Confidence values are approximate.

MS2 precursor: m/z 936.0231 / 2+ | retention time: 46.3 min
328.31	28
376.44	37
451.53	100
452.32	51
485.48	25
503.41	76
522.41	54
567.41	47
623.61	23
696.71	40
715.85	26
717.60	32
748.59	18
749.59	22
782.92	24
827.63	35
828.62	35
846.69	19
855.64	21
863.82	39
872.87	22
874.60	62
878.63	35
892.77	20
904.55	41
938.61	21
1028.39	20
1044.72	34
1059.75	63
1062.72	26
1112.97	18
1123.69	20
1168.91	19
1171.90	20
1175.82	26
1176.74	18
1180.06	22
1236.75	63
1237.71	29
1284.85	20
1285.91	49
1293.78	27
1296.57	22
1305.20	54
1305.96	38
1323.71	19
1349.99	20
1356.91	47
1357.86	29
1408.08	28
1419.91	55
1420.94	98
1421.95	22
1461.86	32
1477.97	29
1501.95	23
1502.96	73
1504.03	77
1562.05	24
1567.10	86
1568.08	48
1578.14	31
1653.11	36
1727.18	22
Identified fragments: y1 451.53, b10 1420.94, b8 1236.75, y10 1419.91, y2 522.41, y9 1305.20, b2 567.41, b8 M+1 1237.71, y8 1175.82, y7 1062.72, b10 M+1 1421.95, b5 938.61, b7 1123.69, b9 1349.99, y4 748.59, y8 M+1 1176.74
Peptide call: (+304.21)-M(+15.99)DELEGQLLAK(+304.21) (99%)
Elemental formula: C67[13C]14H139N19[15N]2O26S
Precursor mass error: -0.8 ppm
Bonds covered: 9 of 10
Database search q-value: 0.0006
Observed mass: 1870.032 Da
Order taken from the database: G6-Q7

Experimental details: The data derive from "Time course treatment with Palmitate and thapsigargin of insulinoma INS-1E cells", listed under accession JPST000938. Organism: Rattus rattus. Conditions of this sample: material: INS-1E insulinoma cells; strain: INS-1E. Digestion enzyme: trypsin. Spectra were acquired by CID fragmentation; the instrument was LTQ Orbitrap Velos. Fragment tolerance: 0.5 m/z.